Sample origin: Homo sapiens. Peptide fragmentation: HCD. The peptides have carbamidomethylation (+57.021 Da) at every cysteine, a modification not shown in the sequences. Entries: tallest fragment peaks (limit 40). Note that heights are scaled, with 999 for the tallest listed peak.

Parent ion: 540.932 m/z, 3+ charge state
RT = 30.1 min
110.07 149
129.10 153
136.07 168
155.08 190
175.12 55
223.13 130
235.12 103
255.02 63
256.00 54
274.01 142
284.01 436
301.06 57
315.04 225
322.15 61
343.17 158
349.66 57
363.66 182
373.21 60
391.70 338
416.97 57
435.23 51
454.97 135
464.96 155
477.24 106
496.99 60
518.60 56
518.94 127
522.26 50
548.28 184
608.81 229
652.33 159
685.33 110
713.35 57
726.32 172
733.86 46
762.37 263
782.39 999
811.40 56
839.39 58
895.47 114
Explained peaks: 110.07 = imm H | 136.07 = imm Y | 155.08 = b2+ | 175.12 = y1+ | 235.12 = int PH | 322.15 = int PSH | 343.17 = y6++ | 363.66 = b7++ | 391.70 = y7++ | 435.23 = int PSHI | 477.24 = y4+ | 548.28 = y5+ | 608.81 = y11++ | 652.33 = y12++ | 685.33 = y6+ | 726.32 = b7+ | 733.86 = y13++ | 762.37 = y14++ | 782.39 = y7+ | 839.39 = b8+ | 895.47 = y8+
Best hit: PGYSPSHIPHASQSR (confidence 0.99)
Elemental formula: C70H105N23O22 | Protein: A disintegrin and metalloproteinase with thrombospondin motifs 18 (ADAMTS18, Q8TE60) | Residues: 225-239 | Measured neutral mass: 1619.774 Da | Order not shown by the fragments: P5-H7, S12-S14